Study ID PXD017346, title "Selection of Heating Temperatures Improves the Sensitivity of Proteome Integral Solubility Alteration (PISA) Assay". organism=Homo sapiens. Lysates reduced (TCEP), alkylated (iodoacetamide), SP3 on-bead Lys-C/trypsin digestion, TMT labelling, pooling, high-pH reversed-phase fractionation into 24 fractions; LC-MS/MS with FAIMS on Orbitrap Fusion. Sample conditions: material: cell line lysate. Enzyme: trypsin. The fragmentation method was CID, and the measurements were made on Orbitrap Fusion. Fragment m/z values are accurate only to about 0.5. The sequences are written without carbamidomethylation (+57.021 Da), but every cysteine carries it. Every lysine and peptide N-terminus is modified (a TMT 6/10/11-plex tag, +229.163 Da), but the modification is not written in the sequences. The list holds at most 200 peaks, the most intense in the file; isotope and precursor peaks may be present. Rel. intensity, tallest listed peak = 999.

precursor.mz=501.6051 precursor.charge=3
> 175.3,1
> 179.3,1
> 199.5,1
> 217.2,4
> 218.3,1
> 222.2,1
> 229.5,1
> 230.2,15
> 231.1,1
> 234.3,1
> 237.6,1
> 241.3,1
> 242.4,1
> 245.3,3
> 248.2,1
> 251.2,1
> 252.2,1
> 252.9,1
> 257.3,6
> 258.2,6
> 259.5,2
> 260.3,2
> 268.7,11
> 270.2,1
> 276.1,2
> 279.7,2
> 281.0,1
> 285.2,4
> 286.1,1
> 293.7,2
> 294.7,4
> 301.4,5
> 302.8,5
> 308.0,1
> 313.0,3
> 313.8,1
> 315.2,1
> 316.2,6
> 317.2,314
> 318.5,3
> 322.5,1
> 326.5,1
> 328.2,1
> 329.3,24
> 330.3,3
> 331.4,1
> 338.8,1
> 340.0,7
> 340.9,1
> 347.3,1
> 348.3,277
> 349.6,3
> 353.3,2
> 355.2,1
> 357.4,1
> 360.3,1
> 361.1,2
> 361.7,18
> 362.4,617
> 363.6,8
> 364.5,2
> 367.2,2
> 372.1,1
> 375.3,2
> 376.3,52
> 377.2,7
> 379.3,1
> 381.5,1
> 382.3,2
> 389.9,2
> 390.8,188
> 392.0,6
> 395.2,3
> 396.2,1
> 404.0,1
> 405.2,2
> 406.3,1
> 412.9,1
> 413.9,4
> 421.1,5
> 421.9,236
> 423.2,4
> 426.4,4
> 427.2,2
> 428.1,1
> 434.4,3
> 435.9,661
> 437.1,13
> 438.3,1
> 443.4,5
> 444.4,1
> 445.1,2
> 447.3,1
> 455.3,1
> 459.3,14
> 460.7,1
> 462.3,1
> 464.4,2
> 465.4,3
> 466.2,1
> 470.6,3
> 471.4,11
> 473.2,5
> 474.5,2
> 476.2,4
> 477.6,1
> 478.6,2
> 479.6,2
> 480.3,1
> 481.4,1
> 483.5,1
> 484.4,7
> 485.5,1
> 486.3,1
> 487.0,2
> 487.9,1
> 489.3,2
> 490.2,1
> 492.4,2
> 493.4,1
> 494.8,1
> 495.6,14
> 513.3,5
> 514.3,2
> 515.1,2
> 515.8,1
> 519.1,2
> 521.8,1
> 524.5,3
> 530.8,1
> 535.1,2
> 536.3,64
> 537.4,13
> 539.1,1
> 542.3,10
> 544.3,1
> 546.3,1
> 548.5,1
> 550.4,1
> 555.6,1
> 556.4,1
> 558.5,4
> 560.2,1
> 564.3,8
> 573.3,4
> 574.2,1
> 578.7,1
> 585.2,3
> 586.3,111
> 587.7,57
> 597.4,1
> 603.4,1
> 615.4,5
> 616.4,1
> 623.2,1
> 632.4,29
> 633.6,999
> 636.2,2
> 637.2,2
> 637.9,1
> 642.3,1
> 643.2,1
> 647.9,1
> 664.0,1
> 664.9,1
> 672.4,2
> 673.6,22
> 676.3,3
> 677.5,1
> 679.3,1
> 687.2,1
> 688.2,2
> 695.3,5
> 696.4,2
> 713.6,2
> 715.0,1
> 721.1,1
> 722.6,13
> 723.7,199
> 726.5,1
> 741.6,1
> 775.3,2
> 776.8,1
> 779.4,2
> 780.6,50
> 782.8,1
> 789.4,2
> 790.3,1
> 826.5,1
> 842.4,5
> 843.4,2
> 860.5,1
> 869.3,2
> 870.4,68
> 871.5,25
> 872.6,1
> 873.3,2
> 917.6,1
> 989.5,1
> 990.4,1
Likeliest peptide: VPCHFPCK [0.99]
Mods: only the fixed ones
Theoretical neutral mass: 1501.7940 Da
Bond coverage: 6 of 7
Neutral mass: 1501.793 Da
Order not fixed by the main ion series: P2-C3
Peak assignments: y3++ 317.2 | b1 329.3 | b4++ 362.4 | y1 376.3 | y1 13C 377.2 | y4++ 390.8 | b5++ 435.9 | y2 536.3 | y2 13C 537.4 | b3 586.3 | y7++ 587.7 | y3 633.6 | b4 723.7 | y4 780.6 | b5 870.4 | b5 13C 871.5